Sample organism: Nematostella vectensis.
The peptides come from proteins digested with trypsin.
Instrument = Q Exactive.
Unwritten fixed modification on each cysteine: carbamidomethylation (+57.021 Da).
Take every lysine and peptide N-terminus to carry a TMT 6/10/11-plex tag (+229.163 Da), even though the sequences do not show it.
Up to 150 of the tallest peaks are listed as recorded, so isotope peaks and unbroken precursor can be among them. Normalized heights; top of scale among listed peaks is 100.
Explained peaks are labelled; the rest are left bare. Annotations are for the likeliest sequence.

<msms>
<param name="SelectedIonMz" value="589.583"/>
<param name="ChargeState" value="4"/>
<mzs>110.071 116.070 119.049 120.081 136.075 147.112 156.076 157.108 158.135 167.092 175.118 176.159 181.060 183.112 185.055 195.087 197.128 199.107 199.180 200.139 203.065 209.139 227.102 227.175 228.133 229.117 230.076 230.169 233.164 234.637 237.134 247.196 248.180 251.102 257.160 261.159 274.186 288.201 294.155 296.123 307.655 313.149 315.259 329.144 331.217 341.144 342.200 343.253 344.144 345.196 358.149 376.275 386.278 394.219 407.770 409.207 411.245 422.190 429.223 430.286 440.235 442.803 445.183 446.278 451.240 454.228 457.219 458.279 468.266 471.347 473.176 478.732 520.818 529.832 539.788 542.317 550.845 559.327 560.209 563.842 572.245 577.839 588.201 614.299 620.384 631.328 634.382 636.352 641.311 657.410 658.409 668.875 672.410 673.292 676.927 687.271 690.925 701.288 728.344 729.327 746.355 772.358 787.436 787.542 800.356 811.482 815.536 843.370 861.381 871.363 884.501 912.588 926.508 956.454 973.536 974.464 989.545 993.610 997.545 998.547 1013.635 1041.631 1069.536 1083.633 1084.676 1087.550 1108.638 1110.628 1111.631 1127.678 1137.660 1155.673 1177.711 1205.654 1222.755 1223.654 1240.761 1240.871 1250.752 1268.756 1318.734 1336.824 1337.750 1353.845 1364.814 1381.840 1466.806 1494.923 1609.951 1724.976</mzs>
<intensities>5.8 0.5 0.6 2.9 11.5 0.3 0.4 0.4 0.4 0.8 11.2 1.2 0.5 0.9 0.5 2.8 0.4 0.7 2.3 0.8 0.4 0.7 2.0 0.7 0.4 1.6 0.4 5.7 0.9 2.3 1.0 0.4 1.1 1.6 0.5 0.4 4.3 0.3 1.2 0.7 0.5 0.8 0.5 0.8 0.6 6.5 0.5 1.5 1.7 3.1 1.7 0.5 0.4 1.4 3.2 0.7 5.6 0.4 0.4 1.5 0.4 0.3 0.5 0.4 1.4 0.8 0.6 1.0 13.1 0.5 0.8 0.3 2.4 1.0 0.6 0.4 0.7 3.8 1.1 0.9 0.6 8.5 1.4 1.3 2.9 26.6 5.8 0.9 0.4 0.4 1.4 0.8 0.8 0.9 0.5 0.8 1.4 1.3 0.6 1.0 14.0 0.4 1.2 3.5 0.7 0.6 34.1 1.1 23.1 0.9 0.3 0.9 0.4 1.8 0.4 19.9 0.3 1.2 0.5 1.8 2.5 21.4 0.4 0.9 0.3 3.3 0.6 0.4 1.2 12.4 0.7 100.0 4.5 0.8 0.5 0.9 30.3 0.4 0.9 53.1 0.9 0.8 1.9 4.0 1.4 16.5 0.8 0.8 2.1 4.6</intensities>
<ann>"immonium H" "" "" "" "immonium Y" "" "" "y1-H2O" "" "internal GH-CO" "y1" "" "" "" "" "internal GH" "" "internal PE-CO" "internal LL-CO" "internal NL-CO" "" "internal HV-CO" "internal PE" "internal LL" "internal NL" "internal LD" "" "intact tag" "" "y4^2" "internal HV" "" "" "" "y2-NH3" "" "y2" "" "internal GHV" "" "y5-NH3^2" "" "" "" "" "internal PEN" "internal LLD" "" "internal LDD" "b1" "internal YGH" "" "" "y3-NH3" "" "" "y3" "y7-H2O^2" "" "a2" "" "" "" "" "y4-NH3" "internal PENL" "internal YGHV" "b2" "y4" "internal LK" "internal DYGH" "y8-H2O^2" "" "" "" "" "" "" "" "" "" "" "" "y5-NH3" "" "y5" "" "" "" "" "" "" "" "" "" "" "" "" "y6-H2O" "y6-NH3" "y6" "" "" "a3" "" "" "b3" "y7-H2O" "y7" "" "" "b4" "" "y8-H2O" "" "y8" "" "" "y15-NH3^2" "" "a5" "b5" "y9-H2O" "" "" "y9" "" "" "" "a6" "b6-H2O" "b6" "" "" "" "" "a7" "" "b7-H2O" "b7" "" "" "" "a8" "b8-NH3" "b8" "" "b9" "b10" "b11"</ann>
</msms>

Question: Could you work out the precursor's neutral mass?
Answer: 2354.303 Da, the result of (m/z minus 1.00728) times 4.

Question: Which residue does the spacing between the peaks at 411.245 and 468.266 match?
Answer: Between the peaks lies a gap of 57.021, matching glycine (G), for which the residue mass is 57.021.

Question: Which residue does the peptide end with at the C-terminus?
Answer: R, arginine.

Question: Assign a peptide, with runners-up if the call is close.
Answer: DLKPENLLLDDYGHVR [very high, 99%]

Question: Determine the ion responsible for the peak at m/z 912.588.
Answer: m/z 912.588, ion b4, the first 4 residues (DLKP), charge 1+.

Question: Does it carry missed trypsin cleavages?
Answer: There are none.

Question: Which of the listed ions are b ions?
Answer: b1, b2, b3, b4, b5, b6, b7, b8, b9, b10 and b11.